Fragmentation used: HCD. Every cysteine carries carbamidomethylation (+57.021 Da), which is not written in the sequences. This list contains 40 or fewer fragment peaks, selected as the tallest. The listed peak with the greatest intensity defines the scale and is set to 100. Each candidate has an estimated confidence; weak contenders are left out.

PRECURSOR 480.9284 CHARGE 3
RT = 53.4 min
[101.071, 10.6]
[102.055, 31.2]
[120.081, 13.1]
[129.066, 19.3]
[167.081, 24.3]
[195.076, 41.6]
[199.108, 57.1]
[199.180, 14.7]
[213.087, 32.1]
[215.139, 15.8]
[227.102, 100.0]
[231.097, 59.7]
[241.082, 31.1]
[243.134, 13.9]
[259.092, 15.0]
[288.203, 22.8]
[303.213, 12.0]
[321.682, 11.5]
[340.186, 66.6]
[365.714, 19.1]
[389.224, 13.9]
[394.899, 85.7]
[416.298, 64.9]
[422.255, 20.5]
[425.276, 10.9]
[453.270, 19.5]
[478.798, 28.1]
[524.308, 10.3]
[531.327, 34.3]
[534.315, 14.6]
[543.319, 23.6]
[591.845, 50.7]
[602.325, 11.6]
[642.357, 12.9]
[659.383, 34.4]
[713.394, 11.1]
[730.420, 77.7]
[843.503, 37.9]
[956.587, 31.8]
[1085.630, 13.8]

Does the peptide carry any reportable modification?
No reportable modification.

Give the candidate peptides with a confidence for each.
EEPELLAQDIRK
Reliability: secure, 99%

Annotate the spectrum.
303.213 = y_2; 416.298 = y_3; 531.327 = y_4; 659.383 = y_5; 730.420 = y_6; 365.714 = y_6++; 843.503 = y_7; 422.255 = y_7++; 956.587 = y_8; 478.798 = y_8++; 1085.630 = y_9; 543.319 = y_9++; 591.845 = y_10++; 394.899 = y_10+++; 259.092 = b_2; 642.357 = y_5-NH3; 321.682 = y_5-NH3++; 713.394 = y_6-NH3; 534.315 = y_9-H2O++; 241.082 = b_2-H2O; 102.055 = a_1; 231.097 = a_2; 199.108 = internal-EP-CO; 215.139 = internal-EL-CO; 227.102 = internal-EP; 243.134 = internal-EL; 340.186 = internal-PEL; 453.270 = internal-PELL; 524.308 = internal-PELLA; 101.071 = Q immonium